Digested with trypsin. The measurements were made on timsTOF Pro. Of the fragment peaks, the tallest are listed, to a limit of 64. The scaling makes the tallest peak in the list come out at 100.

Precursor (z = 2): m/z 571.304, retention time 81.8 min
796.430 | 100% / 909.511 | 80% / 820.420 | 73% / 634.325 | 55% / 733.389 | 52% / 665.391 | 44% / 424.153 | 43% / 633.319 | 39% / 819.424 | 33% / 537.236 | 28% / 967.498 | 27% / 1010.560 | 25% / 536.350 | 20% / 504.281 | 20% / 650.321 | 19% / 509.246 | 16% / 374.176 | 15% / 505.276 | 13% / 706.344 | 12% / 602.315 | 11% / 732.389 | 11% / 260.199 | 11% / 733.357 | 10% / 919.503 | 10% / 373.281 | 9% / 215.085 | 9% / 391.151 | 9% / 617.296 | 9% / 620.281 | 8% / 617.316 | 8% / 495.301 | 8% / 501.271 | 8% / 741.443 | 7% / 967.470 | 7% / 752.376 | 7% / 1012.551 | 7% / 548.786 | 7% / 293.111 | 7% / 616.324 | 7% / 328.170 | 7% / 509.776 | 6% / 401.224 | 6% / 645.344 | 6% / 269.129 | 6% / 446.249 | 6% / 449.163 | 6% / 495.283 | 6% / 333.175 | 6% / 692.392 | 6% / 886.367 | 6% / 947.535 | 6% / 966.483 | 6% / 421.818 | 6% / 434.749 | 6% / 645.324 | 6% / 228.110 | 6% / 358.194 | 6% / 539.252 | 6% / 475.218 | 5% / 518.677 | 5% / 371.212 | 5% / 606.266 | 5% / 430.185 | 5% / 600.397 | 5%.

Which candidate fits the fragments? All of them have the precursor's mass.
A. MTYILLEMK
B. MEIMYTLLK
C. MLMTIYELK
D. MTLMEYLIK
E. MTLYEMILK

Best fit: D

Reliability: 99%
Assigned peaks: 215.085 is b2-H2O, 260.199 is y2, 328.170 is b3-H2O, 373.281 is y3, 374.176 is int LME, 424.153 is int MEY, 446.249 is y7-H2O^2, 536.350 is y4, 537.236 is int LMEY, 606.266 is b5, 665.391 is y5, 796.430 is y6, 909.511 is y7, 1010.560 is y8